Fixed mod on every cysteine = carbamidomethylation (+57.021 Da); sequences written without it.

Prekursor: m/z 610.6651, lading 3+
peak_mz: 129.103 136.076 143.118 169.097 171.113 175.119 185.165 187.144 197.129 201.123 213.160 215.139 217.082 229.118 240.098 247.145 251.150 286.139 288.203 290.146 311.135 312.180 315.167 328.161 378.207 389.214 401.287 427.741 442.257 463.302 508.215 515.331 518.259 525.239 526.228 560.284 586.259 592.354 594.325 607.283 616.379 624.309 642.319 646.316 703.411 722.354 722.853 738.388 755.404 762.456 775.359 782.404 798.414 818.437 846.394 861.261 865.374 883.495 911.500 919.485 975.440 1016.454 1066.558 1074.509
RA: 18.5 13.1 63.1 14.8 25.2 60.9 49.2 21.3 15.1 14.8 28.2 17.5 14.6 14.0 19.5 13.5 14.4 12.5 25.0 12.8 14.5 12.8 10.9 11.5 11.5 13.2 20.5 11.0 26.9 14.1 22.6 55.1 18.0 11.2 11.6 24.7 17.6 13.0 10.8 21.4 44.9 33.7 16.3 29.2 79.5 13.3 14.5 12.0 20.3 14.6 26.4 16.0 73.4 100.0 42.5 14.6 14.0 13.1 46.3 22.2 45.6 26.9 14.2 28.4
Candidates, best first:
1) LVLHYGDLTDSTNLIR: 99%
Calculated mass: 1828.9683 Da
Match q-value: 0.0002
Fragment assignments:
  136.08 Y immonium
  175.12 y_1
  185.17 a_2
  213.16 b_2
  286.14 int GDL
  288.20 y_2
  401.29 y_3
  463.30 b_4
  515.33 y_4
  616.38 y_5
  703.41 y_6
  798.41 b_7
  818.44 y_7
  911.50 b_8
  919.49 y_8

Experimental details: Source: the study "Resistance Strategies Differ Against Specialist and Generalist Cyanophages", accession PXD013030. Sample conditions: organism: Synechococcus; treatment: cyanophage infection. The proteins underwent trypsin digestion. Recorded with HCD fragmentation (instrument: Q Exactive).